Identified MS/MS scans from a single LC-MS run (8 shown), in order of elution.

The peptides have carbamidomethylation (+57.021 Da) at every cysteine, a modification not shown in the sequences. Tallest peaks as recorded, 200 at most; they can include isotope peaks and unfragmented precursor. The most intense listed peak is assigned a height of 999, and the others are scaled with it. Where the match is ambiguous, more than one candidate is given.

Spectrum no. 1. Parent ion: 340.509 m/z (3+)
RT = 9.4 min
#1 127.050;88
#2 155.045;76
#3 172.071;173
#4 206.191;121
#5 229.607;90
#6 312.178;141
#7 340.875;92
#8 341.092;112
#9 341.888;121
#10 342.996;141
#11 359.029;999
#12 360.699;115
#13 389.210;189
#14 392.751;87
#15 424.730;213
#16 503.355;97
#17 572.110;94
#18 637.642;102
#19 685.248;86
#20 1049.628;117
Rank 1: GNAGGLTHHR
How sure: 0.90
Lower-ranked matches: none in contention
Protein's organism: Dictyostelium discoideum
Precursor neutral mass: 1018.505 Da
Peak labels: y2 (312.18); y6++ (360.70); y7++ (389.21); y8++ (424.73); b2 (172.07); b2-NH3 (155.05)

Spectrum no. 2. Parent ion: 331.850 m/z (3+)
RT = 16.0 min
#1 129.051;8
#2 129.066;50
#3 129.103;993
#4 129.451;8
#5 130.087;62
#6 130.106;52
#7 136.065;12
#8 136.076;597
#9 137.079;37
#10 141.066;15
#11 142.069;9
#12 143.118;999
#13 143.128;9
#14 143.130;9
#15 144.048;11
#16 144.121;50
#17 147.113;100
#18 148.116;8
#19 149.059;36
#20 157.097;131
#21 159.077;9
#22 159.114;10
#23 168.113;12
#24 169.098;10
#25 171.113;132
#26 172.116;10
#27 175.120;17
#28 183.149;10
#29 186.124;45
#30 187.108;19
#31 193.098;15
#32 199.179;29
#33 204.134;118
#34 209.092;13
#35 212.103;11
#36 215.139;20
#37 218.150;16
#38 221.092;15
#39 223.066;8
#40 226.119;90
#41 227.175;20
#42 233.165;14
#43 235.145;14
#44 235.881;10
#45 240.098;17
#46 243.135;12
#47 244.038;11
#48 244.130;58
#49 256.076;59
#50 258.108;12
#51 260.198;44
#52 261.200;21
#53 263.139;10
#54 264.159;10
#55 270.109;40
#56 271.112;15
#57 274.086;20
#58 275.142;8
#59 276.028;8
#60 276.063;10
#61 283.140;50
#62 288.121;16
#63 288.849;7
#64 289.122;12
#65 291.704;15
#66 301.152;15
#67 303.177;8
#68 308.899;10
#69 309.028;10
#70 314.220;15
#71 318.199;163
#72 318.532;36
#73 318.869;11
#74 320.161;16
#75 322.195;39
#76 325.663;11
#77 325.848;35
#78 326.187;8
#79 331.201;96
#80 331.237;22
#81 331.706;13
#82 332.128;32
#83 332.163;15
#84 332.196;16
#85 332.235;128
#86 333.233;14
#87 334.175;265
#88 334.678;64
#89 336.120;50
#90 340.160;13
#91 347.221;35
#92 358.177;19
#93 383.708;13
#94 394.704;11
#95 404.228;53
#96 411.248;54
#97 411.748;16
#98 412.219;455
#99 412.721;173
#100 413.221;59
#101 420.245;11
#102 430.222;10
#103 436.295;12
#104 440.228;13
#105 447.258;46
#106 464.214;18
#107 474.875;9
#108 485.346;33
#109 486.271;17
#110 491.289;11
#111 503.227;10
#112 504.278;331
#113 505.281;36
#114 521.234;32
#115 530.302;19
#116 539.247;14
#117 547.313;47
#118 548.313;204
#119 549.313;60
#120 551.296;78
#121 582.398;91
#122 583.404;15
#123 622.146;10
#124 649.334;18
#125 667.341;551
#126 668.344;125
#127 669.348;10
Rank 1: GIGVYGDKGK
How sure: 0.99
Lower-ranked matches: none in contention
Protein's organism: Dictyostelium discoideum
Precursor neutral mass: 992.528 Da
Peak labels: y1 (147.11); y2 (204.13); y4 (447.26); y5 (504.28); y6 (667.34); y6++ (334.18); y7++ (383.71); y8++ (412.22); b2 (171.11); y1-H2O (129.10); y1-NH3 (130.09); y2-H2O (186.12); y2-NH3 (187.11); y3-H2O (314.22); y5-H2O (486.27); y5-NH3++ (244.13); y6-H2O (649.33); y6-NH3++ (325.66); a2 (143.12); precursor-H2O+++ (325.85); internal GV (157.10); internal YG-CO (193.10); internal YG (221.09); internal VY-CO (235.15); internal VY (263.14); internal GDK (301.15); internal GVY (320.16); internal YGD (336.12); internal YGDK (464.21); Imm-Y (136.08); y1-H2O isotope (130.11); Imm-Y isotope (137.08); y1 isotope (148.12); b2 isotope (172.12); y6++ isotope (334.68); y8++ isotope (412.72); y8++ 2nd isotope (413.22); y5 isotope (505.28); y6 isotope (668.34); y6 2nd isotope (669.35)

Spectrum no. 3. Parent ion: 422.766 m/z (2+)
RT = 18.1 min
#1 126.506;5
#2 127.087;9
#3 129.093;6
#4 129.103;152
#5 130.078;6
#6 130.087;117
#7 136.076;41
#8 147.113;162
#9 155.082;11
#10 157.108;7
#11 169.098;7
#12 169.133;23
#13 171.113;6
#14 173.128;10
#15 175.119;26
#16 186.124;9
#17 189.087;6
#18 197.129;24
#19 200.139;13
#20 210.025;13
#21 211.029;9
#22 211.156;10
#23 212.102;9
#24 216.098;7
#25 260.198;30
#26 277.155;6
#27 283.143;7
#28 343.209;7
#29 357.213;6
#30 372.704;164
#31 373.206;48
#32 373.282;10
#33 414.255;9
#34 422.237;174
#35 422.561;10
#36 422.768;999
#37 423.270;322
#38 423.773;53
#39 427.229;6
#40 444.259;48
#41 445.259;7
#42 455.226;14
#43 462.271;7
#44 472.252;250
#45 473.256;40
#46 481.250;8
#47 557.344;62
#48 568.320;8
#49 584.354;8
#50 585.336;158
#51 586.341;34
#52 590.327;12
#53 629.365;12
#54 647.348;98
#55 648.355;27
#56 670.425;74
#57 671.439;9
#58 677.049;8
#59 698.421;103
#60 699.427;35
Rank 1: RVSELLK
How sure: 0.85
Lower-ranked matches: none in contention
Protein's organism: Dictyostelium discoideum
Precursor neutral mass: 843.517 Da
Peak labels: y1 (147.11); y2 (260.20); y3 (373.28); b3 (343.21); b4 (472.25); b5 (585.34); b6 (698.42); y1-H2O (129.10); y1-NH3 (130.09); b4-NH3 (455.23); a4 (444.26); a5 (557.34); a6 (670.43); precursor-NH3++ (414.26); precursor++ (422.77); precursor++ isotope (423.27); precursor++ 2nd isotope (423.77); a4 isotope (445.26); b4 isotope (473.26); b5 isotope (586.34); b6 isotope (699.43)

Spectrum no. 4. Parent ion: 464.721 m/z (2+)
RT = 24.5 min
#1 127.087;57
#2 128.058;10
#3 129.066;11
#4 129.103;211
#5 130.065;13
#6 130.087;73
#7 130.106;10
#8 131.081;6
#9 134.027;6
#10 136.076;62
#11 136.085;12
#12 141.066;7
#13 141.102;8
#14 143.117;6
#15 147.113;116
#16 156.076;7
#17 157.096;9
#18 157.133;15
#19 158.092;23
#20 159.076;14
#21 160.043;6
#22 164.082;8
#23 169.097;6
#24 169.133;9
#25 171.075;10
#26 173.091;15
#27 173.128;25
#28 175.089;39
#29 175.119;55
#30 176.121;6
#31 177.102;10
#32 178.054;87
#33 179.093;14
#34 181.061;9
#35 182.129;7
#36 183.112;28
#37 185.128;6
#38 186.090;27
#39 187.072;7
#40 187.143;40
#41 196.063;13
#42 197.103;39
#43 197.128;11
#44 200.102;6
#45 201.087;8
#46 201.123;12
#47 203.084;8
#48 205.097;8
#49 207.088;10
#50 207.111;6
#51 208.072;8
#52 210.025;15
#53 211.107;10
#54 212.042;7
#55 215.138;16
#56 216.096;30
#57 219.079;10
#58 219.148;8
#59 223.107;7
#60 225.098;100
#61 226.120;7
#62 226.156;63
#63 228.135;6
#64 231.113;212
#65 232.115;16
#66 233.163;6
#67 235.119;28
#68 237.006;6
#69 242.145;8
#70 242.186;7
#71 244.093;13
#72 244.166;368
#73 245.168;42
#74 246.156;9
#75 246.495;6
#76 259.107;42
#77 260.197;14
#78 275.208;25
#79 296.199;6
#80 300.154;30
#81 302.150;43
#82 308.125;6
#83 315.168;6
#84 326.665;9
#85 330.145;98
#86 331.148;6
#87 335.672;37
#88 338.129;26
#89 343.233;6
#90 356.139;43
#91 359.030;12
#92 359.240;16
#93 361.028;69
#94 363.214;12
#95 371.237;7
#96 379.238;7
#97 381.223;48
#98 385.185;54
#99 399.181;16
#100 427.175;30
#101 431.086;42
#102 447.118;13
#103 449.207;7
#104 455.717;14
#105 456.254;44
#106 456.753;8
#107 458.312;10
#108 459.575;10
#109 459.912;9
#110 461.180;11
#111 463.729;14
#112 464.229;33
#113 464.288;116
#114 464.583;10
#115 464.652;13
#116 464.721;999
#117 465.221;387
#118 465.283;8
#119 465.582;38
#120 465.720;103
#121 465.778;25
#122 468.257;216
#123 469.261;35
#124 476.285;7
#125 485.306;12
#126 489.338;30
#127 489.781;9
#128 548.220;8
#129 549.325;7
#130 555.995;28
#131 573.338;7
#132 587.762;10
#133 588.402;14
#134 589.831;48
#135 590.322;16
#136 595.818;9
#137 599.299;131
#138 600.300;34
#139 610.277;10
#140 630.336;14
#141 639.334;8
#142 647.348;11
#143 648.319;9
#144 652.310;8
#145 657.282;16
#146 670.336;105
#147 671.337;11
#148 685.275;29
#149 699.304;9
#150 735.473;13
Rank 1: [-17.0265]-QFAMSHPK
How sure: 0.99
Lower-ranked matches: none in contention
Protein's organism: Dictyostelium discoideum
Precursor neutral mass: 927.427 Da
Peak labels: y1 (147.11); y2 (244.17); y3 (381.22); y4 (468.26); y5 (599.30); y5++ (300.15); y6 (670.34); y6++ (335.67); b2 (259.11); b3 (330.15); b4 (461.18); b5 (548.22); b6 (685.28); y1-H2O (129.10); y1-NH3 (130.09); y2-H2O (226.16); y3-H2O (363.21); y4-NH3++ (226.12); y6-H2O++ (326.67); a2 (231.11); a3 (302.15); a6 (657.28); precursor-H2O++ (455.72); precursor++ (464.72); internal AM-CO (175.09); internal SH-CO (197.10); internal AM (203.08); internal SH-H2O (207.09); internal MS (219.08); internal SH (225.10); internal HP (235.12); internal MSH-H2O (338.13); internal MSH (356.14); internal AMSH (427.18); y1-H2O isotope (130.11); a2 isotope (232.12); y2 isotope (245.17); b3 isotope (331.15); precursor++ isotope (465.22); precursor++ 2nd isotope (465.72); y4 isotope (469.26); y5 isotope (600.30); y6 isotope (671.34)

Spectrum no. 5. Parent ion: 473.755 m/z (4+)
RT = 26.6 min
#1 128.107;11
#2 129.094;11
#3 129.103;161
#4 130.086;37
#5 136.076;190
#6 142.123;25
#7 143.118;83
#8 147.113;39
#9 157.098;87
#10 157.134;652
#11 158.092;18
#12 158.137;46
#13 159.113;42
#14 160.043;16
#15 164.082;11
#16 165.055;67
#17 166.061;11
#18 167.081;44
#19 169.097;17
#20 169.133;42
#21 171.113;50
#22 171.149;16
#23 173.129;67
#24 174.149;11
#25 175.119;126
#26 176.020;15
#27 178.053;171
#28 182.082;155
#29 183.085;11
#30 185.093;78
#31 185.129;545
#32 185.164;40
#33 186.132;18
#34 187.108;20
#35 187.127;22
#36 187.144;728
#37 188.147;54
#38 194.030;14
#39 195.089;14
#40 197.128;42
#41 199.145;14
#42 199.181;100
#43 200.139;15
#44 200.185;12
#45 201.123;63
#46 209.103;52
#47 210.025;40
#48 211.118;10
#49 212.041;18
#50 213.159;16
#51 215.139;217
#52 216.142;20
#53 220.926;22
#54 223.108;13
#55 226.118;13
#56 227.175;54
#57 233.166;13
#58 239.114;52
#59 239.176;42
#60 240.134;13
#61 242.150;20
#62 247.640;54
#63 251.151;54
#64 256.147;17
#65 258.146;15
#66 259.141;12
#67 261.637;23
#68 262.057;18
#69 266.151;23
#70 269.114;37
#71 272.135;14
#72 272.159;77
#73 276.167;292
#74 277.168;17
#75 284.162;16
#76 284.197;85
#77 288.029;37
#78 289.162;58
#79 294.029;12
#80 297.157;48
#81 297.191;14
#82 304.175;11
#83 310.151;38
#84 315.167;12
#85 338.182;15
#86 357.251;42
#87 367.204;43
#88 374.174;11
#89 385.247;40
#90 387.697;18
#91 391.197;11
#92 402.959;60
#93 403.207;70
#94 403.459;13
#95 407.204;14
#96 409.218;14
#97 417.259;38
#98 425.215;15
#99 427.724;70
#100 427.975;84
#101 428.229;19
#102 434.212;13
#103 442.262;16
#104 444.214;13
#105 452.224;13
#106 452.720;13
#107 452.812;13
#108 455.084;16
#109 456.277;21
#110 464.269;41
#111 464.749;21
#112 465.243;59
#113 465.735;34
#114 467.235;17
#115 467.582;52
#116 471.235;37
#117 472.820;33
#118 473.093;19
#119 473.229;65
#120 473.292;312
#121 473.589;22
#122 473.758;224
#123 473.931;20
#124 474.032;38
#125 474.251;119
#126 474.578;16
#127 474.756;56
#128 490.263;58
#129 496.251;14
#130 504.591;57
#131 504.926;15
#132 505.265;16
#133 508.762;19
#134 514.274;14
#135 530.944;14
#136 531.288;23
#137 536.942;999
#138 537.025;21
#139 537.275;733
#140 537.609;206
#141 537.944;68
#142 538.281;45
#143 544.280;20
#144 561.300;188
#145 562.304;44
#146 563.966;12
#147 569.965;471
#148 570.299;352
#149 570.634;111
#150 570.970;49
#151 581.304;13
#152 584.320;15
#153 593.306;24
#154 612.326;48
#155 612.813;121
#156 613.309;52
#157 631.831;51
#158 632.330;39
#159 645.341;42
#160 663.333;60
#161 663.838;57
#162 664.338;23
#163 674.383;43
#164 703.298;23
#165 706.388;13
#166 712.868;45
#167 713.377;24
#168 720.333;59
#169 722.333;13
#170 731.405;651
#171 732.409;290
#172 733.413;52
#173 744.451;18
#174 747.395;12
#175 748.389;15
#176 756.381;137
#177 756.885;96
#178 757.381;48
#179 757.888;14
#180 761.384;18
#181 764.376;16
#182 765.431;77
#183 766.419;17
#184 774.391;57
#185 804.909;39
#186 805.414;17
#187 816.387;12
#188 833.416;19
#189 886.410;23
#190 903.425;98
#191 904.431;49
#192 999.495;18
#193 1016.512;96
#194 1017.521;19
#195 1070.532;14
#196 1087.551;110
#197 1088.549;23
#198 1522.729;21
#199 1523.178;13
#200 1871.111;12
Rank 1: AIVPSVTHAIEENNKNR
How sure: 0.99
Lower-ranked matches: none in contention
Protein's organism: Dictyostelium discoideum
Precursor neutral mass: 1890.991 Da
Peak labels: y1 (175.12); y2 (289.16); y3 (417.26); y4++ (266.15); y5 (645.34); y6 (774.39); y6++ (387.70); y7 (903.43); y8 (1016.51); y8++ (508.76); y9 (1087.55); y9++ (544.28); y10++ (612.81); y11++ (663.33); y12++ (712.87); y13++ (756.38); y13+++ (504.59); y14++ (804.91); y14+++ (536.94); y14++++ (402.96); y15+++ (569.97); y15++++ (427.72); b2 (185.13); b3 (284.20); y1-NH3 (158.09); y2-NH3 (272.14); y4-NH3 (514.27); y7-NH3 (886.41); y8-NH3 (999.50); y9-NH3 (1070.53); a2 (157.13); precursor++++ (473.76); internal PS-CO (157.10); internal SV-CO (159.11); internal PS-H2O (167.08); internal SV-H2O (169.10); internal VP-CO (169.13); internal VT-CO (173.13); internal PS (185.09); internal IV-CO (185.16); internal SV (187.11); internal VP (197.13); internal VT (201.12); internal HA (209.10); internal TH-CO (211.12); internal IV (213.16); internal TH (239.11); internal VPS (284.16); internal THA (310.15); internal VTH (338.18); internal VTHA (409.22); internal SVTH (425.22); internal NNKN (471.24); internal PSVTHA (593.31); a2 isotope (158.14); b2 isotope (186.13); y14++++ isotope (403.21); y14++++ 2nd isotope (403.46); y15++++ isotope (427.98); y15++++ 2nd isotope (428.23); y13+++ isotope (504.93); y13+++ 2nd isotope (505.27); y14+++ isotope (537.28); y14+++ 2nd isotope (537.61); y14+++ 3rd isotope (537.94); y15+++ isotope (570.30); y15+++ 2nd isotope (570.63); y15+++ 3rd isotope (570.97); y10++ isotope (613.31); y11++ isotope (663.84); y11++ 2nd isotope (664.34); y13++ isotope (756.89); y13++ 2nd isotope (757.38); y13++ 3rd isotope (757.89); y14++ isotope (805.41); y7 isotope (904.43); y8 isotope (1017.52); y9 isotope (1088.55)
Probable co-eluting peptide: TIGIAVDTR (2+, m/z 473.27): b2 (215.14); b3 (272.16); y2 (276.17); b4 (385.25); y3 (391.20); y4 (490.26); y5 (561.30); y6 (674.38); y7 (731.41)

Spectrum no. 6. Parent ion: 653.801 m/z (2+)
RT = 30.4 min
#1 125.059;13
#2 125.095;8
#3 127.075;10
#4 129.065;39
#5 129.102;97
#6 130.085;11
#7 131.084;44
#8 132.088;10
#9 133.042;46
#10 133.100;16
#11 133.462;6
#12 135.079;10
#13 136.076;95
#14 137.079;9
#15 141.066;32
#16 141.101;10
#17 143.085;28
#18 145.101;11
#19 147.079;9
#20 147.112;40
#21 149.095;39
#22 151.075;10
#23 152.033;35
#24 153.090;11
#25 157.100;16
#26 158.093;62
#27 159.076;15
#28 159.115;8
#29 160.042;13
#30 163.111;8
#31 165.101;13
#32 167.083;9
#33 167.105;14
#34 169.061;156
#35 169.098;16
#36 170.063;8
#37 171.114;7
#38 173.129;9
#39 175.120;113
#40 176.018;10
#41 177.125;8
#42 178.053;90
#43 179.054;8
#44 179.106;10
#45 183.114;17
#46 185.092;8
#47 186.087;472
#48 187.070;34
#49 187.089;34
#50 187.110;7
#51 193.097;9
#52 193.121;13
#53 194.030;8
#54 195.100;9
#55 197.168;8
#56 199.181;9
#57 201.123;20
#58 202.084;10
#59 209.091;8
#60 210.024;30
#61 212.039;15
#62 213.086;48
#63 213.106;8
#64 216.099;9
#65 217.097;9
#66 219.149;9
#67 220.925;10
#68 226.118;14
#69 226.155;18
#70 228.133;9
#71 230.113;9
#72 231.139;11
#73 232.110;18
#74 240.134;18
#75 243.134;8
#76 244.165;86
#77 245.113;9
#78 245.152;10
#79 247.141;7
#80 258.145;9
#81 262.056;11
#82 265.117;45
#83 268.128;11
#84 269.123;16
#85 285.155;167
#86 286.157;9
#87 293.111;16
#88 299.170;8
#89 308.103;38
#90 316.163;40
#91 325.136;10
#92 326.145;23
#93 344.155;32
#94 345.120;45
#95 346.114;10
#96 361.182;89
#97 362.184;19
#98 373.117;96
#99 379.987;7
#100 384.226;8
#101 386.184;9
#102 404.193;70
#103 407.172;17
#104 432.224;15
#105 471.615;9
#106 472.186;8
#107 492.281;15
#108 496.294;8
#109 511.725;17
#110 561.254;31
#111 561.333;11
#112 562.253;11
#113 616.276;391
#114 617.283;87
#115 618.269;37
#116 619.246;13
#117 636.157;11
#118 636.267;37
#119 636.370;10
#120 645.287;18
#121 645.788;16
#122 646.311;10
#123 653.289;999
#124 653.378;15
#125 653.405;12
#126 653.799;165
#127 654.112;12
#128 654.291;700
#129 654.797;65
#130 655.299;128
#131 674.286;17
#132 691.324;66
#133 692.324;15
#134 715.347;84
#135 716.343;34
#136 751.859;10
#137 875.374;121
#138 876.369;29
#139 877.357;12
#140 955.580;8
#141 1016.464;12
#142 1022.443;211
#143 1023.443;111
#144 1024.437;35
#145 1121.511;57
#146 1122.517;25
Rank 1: GQVFCVPDCPK
How sure: 0.99
Lower-ranked matches: none in contention
Protein's organism: Dictyostelium discoideum
Precursor neutral mass: 1305.587 Da
Peak labels: y1 (147.11); y2 (244.17); y3 (404.19); y5 (616.28); y6 (715.35); y7 (875.37); y8 (1022.44); y8++ (511.73); y9 (1121.51); y9++ (561.25); b2 (186.09); b3 (285.16); b4 (432.22); b6 (691.32); y1-H2O (129.10); y1-NH3 (130.09); y2-H2O (226.16); y3-H2O (386.18); b2-NH3 (169.06); b3-NH3 (268.13); a2 (158.09); precursor-NH3++ (645.29); precursor++ (653.80); internal PD-CO (185.09); internal PD (213.09); internal QV (228.13); internal FC (308.10); internal PDC (373.12); internal VFC (407.17); internal CVPD (472.19); Imm-C(cam) (133.04); b2-NH3 isotope (170.06); b2 isotope (187.09); b3 isotope (286.16); y5 isotope (617.28); precursor-NH3++ isotope (645.79); b6 isotope (692.32); y8 isotope (1023.44); y9 isotope (1122.52)

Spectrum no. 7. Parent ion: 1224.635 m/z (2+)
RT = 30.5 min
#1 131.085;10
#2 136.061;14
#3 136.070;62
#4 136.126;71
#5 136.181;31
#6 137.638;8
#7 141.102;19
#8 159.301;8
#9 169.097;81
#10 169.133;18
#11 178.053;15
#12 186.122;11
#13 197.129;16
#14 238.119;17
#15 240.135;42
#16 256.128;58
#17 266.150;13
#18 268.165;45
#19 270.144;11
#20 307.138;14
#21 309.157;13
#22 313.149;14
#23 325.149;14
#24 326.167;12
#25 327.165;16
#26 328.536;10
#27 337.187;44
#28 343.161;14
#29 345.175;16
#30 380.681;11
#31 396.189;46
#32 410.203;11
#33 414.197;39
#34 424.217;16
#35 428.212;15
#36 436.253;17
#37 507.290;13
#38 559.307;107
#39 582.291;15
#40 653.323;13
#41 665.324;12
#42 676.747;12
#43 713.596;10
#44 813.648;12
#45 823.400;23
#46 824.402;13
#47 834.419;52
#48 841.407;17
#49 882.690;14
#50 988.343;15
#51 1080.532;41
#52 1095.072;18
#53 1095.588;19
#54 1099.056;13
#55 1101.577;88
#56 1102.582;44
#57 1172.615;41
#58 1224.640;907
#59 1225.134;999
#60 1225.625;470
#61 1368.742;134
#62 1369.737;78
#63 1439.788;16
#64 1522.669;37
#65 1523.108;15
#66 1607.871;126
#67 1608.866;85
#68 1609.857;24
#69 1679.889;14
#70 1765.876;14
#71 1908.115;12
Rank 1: SATPAPASSAPAAPVAPAVSSTPVESK
How sure: 0.90
Lower-ranked matches: none in contention
Protein's organism: Dictyostelium discoideum
Precursor neutral mass: 2447.255 Da
Peak labels: y5 (559.31); y8 (834.42); y11 (1101.58); y12 (1172.62); y14 (1368.74); y15 (1439.79); y17 (1607.87); y24++ (1095.07); b5 (428.21); b10 (841.41); b13 (1080.53); y3-H2O (345.18); b5-H2O (410.20); b8-H2O (665.32); b10-H2O (823.40); precursor++ (1224.64); internal PA-CO (141.10); internal PA (169.10); internal PV-CO (169.13); internal PV (197.13); internal PAS-H2O (238.12); internal APA (240.14); internal PAS (256.13); internal PAP (266.15); internal APV (268.17); internal ATP (270.14); internal APAS (327.17); internal PAPA (337.19); internal PASS (343.16); internal PASSA (414.20); internal PAPAS (424.22); internal PAAPV (436.25); internal PAAPVA (507.29); b10-H2O isotope (824.40); y11 isotope (1102.58); precursor++ isotope (1225.13); y14 isotope (1369.74); y17 isotope (1608.87); y17 2nd isotope (1609.86)

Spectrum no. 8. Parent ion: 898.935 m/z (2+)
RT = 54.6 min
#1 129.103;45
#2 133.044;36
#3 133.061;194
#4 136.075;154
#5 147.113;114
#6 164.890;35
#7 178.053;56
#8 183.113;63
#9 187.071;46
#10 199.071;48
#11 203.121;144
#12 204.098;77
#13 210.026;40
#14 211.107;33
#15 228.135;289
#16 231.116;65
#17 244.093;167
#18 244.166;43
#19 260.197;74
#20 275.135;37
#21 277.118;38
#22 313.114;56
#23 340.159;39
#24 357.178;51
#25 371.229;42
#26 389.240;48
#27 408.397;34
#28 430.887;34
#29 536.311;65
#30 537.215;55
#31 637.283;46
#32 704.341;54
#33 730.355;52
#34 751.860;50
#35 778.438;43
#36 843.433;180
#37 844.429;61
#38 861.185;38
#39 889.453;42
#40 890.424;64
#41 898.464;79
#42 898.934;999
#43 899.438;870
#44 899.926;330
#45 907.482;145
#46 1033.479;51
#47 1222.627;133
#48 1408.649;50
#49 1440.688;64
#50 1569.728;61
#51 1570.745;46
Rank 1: INESMDSIEELFELK
How sure: 0.99
Lower-ranked matches: none in contention
Protein's organism: Dictyostelium discoideum
Precursor neutral mass: 1795.855 Da
Peak labels: y1 (147.11); y2 (260.20); y3 (389.24); y4 (536.31); y6 (778.44); y7 (907.48); y10 (1222.63); y12 (1440.69); y13 (1569.73); b2 (228.14); b3 (357.18); b12 (1408.65); y1-H2O (129.10); y3-H2O (371.23); b2-NH3 (211.11); precursor-NH3++ (890.42); precursor++ (898.93); internal NE (244.09); internal FE (277.12); precursor++ isotope (899.44); y13 isotope (1570.75)

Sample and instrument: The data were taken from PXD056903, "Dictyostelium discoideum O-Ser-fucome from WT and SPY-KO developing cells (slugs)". Derived from Dictyostelium discoideum. O-fucosylated proteins of Dictyostelium discoideum slugs were captured by immunoprecipitation with anti-O-Ser-fucose antibodies. Wild-type AX3 was compared with a spy knockout lacking the O-fucosyltransferase, using three biological replicates with three technical replicates each. The protease used was trypsin. Fragment spectra were generated by HCD and measured on Q Exactive Plus.